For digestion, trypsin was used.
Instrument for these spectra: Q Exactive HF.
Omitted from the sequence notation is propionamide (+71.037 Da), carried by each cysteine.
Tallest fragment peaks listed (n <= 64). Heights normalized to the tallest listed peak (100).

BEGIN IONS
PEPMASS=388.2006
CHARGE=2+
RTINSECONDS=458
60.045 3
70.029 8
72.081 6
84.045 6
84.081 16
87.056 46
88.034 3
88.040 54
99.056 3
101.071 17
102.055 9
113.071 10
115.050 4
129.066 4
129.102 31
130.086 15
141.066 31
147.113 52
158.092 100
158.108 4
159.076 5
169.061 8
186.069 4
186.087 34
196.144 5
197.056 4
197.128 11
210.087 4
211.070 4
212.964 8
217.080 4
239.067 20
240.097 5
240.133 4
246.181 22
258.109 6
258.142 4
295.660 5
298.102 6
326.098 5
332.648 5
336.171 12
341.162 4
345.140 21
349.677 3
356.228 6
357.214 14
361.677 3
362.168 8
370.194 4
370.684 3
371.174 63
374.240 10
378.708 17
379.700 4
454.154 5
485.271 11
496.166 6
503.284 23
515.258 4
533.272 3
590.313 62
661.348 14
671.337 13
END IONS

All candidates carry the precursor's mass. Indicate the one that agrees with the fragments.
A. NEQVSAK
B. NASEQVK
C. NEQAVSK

Option B. b and y ions that find a matching peak: 2 for A, 8 for B and 2 for C.

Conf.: 0.99
Assignments: 147.113 -> y1; 246.181 -> y2; 374.240 -> y3; 503.284 -> y4; 590.313 -> y5; 295.660 -> y5(2+); 661.348 -> y6; 186.087 -> b2; 129.102 -> y1-H2O; 130.086 -> y1-NH3; 356.228 -> y3-H2O; 357.214 -> y3-NH3; 485.271 -> y4-H2O; 169.061 -> b2-NH3; 87.056 -> a1; 158.092 -> a2; 141.066 -> internal-AS-H2O; 159.076 -> internal-AS; 217.080 -> internal-SE; 240.097 -> internal-EQ-H2O; 258.109 -> internal-EQ; 345.140 -> internal-SEQ; 60.045 -> Imm-S; 72.081 -> Imm-V; 84.045 -> Imm-E-H2O; 84.081 -> Imm-K-NH3; 101.071 -> Imm-Q; 102.055 -> Imm-E